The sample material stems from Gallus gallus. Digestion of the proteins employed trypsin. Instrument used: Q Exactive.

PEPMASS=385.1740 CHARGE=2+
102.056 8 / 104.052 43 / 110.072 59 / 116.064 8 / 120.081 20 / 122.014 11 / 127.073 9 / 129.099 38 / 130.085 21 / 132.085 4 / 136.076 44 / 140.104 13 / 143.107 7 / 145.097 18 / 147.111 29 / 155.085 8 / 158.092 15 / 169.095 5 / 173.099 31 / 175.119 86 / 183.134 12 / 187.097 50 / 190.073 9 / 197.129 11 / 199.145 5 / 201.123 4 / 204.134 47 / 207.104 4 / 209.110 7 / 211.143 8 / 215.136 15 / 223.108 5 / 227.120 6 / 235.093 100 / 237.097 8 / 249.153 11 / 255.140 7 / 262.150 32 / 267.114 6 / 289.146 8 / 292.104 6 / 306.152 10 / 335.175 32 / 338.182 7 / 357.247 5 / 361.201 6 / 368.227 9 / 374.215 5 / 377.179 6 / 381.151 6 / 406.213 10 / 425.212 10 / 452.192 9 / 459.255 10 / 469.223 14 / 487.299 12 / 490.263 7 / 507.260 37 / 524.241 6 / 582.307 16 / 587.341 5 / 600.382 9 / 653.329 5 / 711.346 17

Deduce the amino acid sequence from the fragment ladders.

The neutral mass is 768.333 Da for the 2+ precursor at m/z 385.1740.

y ions: C-terminus first, starting mass water plus a proton (19.018):
y1 147.111: +128.093 = K
y2 204.134: +57.023 = G
y3 335.175: +131.041 = M
y4 406.213: +71.038 = A
y5 507.260: +101.047 = T
Remainder from the last y ion to MH+: 262.08 = maybe C(+45.99) + L/I, or D + F, or D + M(+15.99), or M + M; order not shown

Putting the steps together: [gap 262.08]TAMGK. This is not a full sequence.

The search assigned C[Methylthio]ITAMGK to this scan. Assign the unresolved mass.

262.08 = C[Methylthio]I (calculated 262.081)
Peptide mass: 768.333 Da (calculated).

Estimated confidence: secure, 99%
Annotated peaks: Imm-M 104.052, y1-NH3 130.085, y1 147.111, y2 204.134, a2 235.093, y3 335.175, y4 406.213, y5 507.260